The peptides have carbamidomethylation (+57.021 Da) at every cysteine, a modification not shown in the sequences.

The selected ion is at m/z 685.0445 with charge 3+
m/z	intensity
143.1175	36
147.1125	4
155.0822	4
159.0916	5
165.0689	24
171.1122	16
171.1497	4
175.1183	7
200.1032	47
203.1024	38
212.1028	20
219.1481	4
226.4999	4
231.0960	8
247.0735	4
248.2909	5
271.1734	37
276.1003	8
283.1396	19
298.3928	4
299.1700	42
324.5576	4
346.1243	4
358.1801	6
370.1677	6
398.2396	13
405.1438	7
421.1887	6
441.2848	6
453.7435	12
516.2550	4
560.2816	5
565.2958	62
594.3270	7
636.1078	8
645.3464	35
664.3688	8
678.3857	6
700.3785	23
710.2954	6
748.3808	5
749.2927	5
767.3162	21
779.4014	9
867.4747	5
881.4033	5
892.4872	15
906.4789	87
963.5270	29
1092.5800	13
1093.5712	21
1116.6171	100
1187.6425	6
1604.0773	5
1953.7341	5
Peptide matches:
  GAAVVVASPNAPIPATDLHPR	0.90
Mass error: +0.0 ppm
Matched intensity: 38%
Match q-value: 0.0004
Observed mass: 2052.112 Da
Fragment annotation:
y1 175.1183
y8 906.4789
y8++ 453.7435
y10 1116.6171
y11 1187.6425
y11++ 594.3270
b3 200.1032
b4 299.1700
b5 398.2396
int(PNA) 283.1396

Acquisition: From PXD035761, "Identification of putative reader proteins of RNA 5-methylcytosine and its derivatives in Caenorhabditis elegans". Organism(s): Caenorhabditis elegans. The sample: material: whole worm lysate, RNA bait pulldown; time: gravid adult; medium: NGM plates with E. coli HB101. Protease for the digest: trypsin. For these measurements the instrument was Q Exactive. Processing: isotope clusters collapsed and converted to charge 1; other peaks left as measured.